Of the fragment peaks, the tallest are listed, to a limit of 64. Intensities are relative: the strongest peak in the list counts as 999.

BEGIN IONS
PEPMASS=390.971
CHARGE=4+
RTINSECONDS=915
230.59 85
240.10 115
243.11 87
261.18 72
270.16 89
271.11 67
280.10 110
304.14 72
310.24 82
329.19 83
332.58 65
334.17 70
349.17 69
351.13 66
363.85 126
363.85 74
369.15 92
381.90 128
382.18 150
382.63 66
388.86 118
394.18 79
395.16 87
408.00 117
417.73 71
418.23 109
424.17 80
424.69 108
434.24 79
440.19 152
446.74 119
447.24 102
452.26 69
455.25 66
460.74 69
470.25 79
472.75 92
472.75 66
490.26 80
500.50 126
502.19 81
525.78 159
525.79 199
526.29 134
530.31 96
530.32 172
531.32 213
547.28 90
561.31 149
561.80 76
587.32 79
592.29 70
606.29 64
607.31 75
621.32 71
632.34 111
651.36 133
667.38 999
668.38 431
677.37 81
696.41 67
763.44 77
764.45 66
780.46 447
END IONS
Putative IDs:
  EAPAAAAAQIHK(gg)IR	0.99
Mods: a diglycine remnant of ubiquitin on K12; Molecular formula: C67H113N23O20; Share of listed intensity explained: 40%; Backbone bonds with an ion: 8 of 13; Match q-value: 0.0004; From protein: 40S small subunit ribosomal protein uS10 (A0A7L5NSX9); Residues whose order the peaks leave open: E1-P3, A8-Q9, K12-R14
Peaks accounted for: {"a3 or y2-H2O": 270.16, "b3-H2O": 280.10, "y4++": 334.17, "b4": 369.15, "b5": 440.19, "y7++": 490.26, "y8++": 525.79, "y3": 530.32, "y9++": 561.31, "y11++": 632.34, "y4": 667.38, "y4 iso1": 668.38, "y5": 780.46}

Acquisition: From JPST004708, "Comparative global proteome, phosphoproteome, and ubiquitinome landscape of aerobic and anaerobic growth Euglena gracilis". Material from Euglena gracilis was analysed. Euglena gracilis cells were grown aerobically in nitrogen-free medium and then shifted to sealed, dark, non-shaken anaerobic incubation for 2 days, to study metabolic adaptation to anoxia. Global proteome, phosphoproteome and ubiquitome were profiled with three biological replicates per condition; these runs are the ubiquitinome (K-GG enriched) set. Sample details: strain: NIES-48; material: cells; treatment: aerobic; medium: nitrogen-free modified Cramer-Myers medium pH 3.5; extract: K-epsilon-GG ubiquitin remnant peptide enrichment; method: timsTOF HT, 60 min gradient, DDA. Digestion enzyme: trypsin. Fragment tolerance: 0.5 m/z.